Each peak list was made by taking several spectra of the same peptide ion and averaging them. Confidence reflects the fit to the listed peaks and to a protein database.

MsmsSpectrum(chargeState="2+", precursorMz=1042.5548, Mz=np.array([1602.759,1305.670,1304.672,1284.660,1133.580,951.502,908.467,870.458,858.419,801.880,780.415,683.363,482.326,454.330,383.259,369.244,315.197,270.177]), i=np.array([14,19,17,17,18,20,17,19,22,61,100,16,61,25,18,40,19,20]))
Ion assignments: 780.415 is y8, 482.326 is b5, 801.880 is y16^2+, 369.244 is b4, 454.330 is a5, 858.419 is y17^2+, 270.177 is b3, 951.502 is b10, 1305.670 is b13 M+1, 1133.580 is y11, 908.467 is y9, 1304.672 is b13, 683.363 is y7, 1602.759 is y16
Proposed peptide: GLVVLPGEDAPQQPPPDVAGK
Match probability: 90%
Intensity explained: 86%
Backbone bonds with an ion: 7 of 20

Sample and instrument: Taxonomy: Zea mays. Note that fragmentation was by CID.